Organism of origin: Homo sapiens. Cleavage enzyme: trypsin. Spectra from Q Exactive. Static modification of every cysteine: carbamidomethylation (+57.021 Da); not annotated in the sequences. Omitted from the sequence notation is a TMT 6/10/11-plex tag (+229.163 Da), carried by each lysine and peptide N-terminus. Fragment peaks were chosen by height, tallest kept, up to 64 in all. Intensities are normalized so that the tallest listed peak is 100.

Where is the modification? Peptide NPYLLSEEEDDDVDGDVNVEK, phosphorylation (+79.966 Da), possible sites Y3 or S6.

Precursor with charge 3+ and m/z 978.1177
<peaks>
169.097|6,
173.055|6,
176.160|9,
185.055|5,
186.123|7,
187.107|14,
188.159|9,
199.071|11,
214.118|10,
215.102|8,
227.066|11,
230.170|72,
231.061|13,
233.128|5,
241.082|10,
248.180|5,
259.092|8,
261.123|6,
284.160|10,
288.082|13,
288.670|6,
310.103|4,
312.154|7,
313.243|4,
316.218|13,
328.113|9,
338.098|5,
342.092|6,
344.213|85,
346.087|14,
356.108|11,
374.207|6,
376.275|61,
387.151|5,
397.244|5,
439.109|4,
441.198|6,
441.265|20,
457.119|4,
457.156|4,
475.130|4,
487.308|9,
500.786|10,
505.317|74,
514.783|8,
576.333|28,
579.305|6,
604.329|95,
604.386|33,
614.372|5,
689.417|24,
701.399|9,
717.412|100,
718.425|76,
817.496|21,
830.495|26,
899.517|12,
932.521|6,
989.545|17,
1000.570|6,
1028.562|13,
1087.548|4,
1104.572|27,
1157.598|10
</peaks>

Compatible with b3 at 604.329, b4 at 717.412 and b5 at 830.495: S6. Not compatible: Y3. Result: site S6, NPYLLS(ph)EEEDDDVDGDVNVEK.

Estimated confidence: high, 99%
Peak annotations: 376.28 y1 | 505.32 y2 | 604.39 y3 | 718.43 y4 | 817.50 y5 | 932.52 y6 | 989.55 y7 | 1104.57 y8 | 344.21 b1 | 441.27 b2 | 604.33 b3 | 717.41 b4 | 830.50 b5 | 487.31 y2-H2O | 701.40 y4-NH3 | 1087.55 y8-NH3 | 899.52 b6-H3PO4 | 1028.56 b7-H3PO4 | 1157.60 b8-H3PO4 | 316.22 a1 | 576.33 a3 | 689.42 a4 | 173.06 int DG | 186.12 int VN-CO | 187.11 int DV-CO | 214.12 int VN | 215.10 int DV | 231.06 int DD | 233.13 int PY-CO | 241.08 int EE-H2O | 259.09 int EE | 261.12 int PY | 288.08 int DGD | 346.09 int DDD | 374.21 int PYL | 387.15 int DVDG | 475.13 int EDDD | 230.17 intact tag